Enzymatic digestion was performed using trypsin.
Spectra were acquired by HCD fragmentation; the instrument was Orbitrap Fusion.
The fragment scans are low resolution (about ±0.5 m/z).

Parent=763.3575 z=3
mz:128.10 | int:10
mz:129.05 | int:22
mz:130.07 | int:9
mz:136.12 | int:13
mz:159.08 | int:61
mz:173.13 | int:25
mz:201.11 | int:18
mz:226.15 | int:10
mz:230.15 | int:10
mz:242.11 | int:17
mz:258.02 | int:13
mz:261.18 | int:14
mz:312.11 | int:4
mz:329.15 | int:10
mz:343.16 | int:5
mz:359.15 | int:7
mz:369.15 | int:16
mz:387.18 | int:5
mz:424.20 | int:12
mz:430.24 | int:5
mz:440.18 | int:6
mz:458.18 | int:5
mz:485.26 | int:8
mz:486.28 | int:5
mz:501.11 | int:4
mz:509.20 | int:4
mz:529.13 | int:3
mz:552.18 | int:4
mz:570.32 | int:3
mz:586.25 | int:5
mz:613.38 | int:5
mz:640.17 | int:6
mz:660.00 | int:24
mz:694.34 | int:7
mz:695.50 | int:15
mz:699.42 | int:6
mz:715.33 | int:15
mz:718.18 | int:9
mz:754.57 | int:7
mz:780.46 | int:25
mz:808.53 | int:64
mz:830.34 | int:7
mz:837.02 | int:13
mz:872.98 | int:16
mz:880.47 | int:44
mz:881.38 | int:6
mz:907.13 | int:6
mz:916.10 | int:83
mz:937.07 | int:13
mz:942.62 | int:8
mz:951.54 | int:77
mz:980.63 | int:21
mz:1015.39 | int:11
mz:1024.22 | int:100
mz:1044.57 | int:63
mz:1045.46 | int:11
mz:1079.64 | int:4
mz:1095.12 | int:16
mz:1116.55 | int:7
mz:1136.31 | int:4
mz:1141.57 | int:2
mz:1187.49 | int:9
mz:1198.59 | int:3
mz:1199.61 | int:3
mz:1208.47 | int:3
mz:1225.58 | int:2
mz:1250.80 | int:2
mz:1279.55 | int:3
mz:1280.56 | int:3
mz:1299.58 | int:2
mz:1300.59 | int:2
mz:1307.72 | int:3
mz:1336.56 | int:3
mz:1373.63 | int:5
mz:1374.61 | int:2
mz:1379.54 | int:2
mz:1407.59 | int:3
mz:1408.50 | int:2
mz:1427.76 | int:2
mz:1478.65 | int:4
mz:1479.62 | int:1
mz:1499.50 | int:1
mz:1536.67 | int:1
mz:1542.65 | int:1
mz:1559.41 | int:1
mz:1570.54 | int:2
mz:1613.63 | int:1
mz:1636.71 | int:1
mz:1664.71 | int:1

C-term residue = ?
Lysine, i.e. K.

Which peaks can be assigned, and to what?
261.18 y2
424.20 y3
552.18 y4
715.33 y5
830.34 y6
1015.39 y8
780.46 y13++
837.02 y14++
880.47 y15++
916.10 y16++
951.54 y17++
1044.57 y18++
1095.12 y19++
201.11 b2
387.18 b3
458.18 b4
129.05 y1-H2O
942.62 y17-H2O++
369.15 b3-H2O
440.18 b4-H2O
173.13 a2
359.15 a3
430.24 a4
136.12 imm(Y)
159.08 imm(W)

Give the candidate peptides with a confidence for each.
  VTWAASLGDRSENADYQYNK, probability 0.99

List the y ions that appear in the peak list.
y2, y3, y4, y5, y6, y8, y13, y14, y15, y16, y17, y18 and y19.

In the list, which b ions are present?
b2, b3 and b4.

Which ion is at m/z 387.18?
Ion: b3. m/z: 387.18. Corresponds to the first 3 residues (VTW), charge 1+.